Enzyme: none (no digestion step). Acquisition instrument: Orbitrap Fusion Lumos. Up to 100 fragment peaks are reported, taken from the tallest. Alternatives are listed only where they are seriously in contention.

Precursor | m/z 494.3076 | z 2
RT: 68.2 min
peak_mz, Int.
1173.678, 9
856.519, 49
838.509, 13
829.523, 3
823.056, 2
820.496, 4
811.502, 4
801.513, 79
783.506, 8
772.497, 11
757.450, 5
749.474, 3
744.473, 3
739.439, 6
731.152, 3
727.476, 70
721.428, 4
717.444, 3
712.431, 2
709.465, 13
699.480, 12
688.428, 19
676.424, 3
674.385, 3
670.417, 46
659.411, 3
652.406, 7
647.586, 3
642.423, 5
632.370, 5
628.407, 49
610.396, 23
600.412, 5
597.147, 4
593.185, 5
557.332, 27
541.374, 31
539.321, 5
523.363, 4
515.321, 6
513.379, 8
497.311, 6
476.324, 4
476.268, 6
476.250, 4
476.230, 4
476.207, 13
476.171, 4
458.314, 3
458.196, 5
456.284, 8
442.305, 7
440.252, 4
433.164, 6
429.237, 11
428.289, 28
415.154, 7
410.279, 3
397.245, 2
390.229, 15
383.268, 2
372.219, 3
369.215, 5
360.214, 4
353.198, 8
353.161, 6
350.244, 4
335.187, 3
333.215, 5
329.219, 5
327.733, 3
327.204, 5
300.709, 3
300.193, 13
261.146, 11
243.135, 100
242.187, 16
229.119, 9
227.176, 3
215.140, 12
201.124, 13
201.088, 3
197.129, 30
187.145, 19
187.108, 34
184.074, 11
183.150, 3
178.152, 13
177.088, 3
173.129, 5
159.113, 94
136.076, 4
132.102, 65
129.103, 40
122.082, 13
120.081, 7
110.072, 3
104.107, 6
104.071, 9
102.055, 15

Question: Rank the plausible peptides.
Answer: SVLKSLVEI (99%)

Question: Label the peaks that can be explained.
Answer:
132.102 → y1
261.146 → y2
360.214 → y3
688.428 → y6
801.513 → y7
187.108 → b2
300.193 → b3
428.289 → b4
515.321 → b5
628.407 → b6
727.476 → b7
856.519 → b8
243.135 → y2-H2O
670.417 → y6-H2O
783.506 → y7-H2O
410.279 → b4-H2O
497.311 → b5-H2O
610.396 → b6-H2O
709.465 → b7-H2O
838.509 → b8-H2O
159.113 → a2
600.412 → a6
699.480 → a7
173.129 → internal-SL-CO
201.124 → internal-SL
229.119 → internal-VE
242.187 → internal-LK
329.219 → internal-LKS
429.237 → internal-SLVE
442.305 → internal-LKSL
102.055 → Imm-E

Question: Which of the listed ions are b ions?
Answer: b2, b3, b4, b5, b6, b7 and b8.

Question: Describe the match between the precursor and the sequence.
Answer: With a calculated m/z of 494.3079, the error comes to -0.6 ppm.

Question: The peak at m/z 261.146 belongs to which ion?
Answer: m/z 261.146 corresponds to y2, i.e. the last 2 residues (EI), charge 1+.

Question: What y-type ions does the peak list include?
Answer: y1, y2, y3, y6 and y7.